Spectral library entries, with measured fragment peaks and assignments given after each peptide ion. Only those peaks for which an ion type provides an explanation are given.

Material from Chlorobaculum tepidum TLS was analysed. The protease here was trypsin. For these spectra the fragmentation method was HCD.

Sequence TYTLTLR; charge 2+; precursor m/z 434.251
	[187.144,31] <TL-CO internal>
	[197.128,3] <TL-H2O internal>
	[215.139,11] <TL internal>
	[237.123,100] <a2>
	[265.118,8] <b2>
	[271.176,8] <y2-NH3>
	[288.203,7] <y2>
	[298.176,2] <TLT-H2O internal>
	[316.187,4] <TLT internal>
	[372.224,4] <y3-NH3>
	[389.251,12] <y3>
	[502.335,19] <y4>
	[585.372,3] <y5-H2O>
	[603.382,77] <y5>
	[748.433,5] <y6-H2O>
	[766.445,8] <y6>
ID confidence: secure

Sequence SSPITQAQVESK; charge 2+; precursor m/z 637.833
	[183.149,53] <PI-CO internal>
	[200.102,6] <QA internal>
	[211.144,19] <PI internal>
	[230.113,5] <TQ internal>
	[234.144,13] <y2>
	[254.114,17] <b3-H2O>
	[272.124,7] <b3>
	[312.192,8] <PIT internal>
	[345.177,7] <y3-H2O>
	[363.187,12] <y3>
	[462.256,10] <y4>
	[541.797,14] <y10-H2O^2>
	[550.801,36] <y10^2>
	[590.315,10] <y5>
	[661.352,23] <y6>
	[789.407,7] <y7>
	[872.447,6] <y8-H2O>
	[890.458,100] <y8>
	[1003.543,23] <y9>
	[1100.593,15] <y10>
ID confidence: secure

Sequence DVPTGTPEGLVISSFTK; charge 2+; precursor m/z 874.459
	[181.097,5] <PT-H2O internal>
	[187.107,22] <a2>
	[197.128,4] <VP internal>
	[199.107,28] <PT internal>
	[215.102,4] <b2>
	[227.102,4] <PE internal>
	[230.150,3] <y2-H2O>
	[238.118,13] <PTG-H2O internal>
	[248.160,12] <y2>
	[256.129,12] <PTG internal>
	[284.124,9] <PEG internal>
	[300.155,12] <EGL internal>
	[312.155,10] <b3>
	[357.176,28] <PTGT internal>
	[395.228,5] <y3>
	[397.208,11] <PEGL internal>
	[482.260,6] <y4>
	[496.276,12] <PEGLV internal>
	[569.293,22] <y5>
	[589.326,10] <y11^2>
	[609.359,8] <PEGLVI internal>
	[630.844,3] <y12-H2O^2>
	[659.356,5] <y13-H2O^2>
	[664.370,3] <y6-H2O>
	[682.375,21] <y6>
	[758.405,13] <y15-H2O^2>
	[767.412,15] <y15^2>
	[781.445,19] <y7>
	[894.531,3] <y8>
	[951.550,19] <y9>
	[1080.591,9] <y10>
	[1159.637,7] <y11-H2O>
	[1177.645,100] <y11>
	[1278.693,5] <y12>
	[1317.706,4] <y13-H2O>
	[1335.713,17] <y13>
	[1436.763,11] <y14>
	[1533.818,7] <y15>
ID confidence: secure